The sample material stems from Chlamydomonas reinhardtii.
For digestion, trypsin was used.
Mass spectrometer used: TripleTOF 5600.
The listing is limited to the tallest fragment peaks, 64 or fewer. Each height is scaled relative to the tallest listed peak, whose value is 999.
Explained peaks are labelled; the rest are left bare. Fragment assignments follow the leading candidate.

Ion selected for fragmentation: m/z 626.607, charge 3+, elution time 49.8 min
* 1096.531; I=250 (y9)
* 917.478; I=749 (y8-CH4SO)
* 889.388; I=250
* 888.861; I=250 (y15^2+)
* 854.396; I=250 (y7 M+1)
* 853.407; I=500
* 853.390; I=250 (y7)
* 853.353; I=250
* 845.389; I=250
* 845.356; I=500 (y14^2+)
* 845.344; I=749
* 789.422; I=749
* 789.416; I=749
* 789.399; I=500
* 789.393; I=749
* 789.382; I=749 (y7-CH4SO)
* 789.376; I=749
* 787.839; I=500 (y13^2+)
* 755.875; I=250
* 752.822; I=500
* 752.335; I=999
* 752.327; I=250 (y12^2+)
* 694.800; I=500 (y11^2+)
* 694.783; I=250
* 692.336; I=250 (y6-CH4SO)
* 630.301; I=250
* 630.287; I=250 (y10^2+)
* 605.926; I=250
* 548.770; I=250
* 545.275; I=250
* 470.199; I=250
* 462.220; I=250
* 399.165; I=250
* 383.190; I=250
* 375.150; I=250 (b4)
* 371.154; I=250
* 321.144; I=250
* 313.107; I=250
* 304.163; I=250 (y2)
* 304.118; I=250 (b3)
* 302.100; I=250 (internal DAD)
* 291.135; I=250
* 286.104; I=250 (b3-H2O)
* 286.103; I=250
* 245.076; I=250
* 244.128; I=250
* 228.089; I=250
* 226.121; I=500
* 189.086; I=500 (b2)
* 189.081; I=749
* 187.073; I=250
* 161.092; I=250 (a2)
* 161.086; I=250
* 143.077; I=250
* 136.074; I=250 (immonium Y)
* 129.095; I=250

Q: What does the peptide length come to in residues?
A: It contains 16 residues.

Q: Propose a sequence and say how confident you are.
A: TSDADEYDKPFM(ox)TGER
Reliability: 99%
Close rivals: none close

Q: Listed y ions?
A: y2, y7, y9, y10, y11, y12, y13, y14 and y15.

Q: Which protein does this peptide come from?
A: isocitrate lyase (CHLRE_06g282800v5, A8J244), residues 225 to 240; number of other genes with the same peptide: 1.